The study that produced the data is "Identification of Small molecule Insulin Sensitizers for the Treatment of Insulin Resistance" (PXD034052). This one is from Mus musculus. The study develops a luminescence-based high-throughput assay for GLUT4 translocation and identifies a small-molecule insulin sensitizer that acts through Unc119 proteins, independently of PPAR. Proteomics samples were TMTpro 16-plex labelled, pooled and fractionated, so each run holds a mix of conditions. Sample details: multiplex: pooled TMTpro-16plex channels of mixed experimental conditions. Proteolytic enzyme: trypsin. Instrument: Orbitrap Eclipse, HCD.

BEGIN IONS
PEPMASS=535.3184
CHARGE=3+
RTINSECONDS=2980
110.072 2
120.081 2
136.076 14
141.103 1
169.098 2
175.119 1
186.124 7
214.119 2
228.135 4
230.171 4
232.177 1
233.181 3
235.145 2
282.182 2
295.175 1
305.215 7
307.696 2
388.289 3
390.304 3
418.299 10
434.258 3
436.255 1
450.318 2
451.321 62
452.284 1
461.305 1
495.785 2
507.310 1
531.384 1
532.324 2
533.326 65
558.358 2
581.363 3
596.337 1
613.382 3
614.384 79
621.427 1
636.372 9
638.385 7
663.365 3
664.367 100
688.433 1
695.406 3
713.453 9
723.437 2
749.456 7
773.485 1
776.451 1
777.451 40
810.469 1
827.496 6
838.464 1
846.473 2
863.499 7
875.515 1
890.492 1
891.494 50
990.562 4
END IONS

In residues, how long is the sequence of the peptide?
Residues: 8.

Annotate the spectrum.
y(1) +K[TMTpro] 451.321
y(2) +Y 614.384
y(2)++ 307.696
y(3) +V 713.453
y(4) +N 827.496
b(1) +[TMTpro]-L 418.299
b(2) +D 533.326
b(3) +M 664.367
b(4) +L 777.451
b(5) +N 891.494
b(6) +V 990.562
y(4)-NH3 810.469
a(1) 390.304
a(3) 636.372
a(4) 749.456
a(5) 863.499
int NV-CO 186.124
int NV 214.119
int LN 228.135
imm. Y 136.076
tag ion 305.215

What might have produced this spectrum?
[TMTpro]-LDMLNVYK[TMTpro], confident

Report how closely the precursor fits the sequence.
That is an error of +2.1 ppm, since the calculated m/z is 535.3173.

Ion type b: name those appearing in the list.
b1, b2, b3, b4, b5 and b6.

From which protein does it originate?
Exportin-1 (Xpo1, Q6P5F9), residues 715 to 722.

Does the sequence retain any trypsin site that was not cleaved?
No site was missed.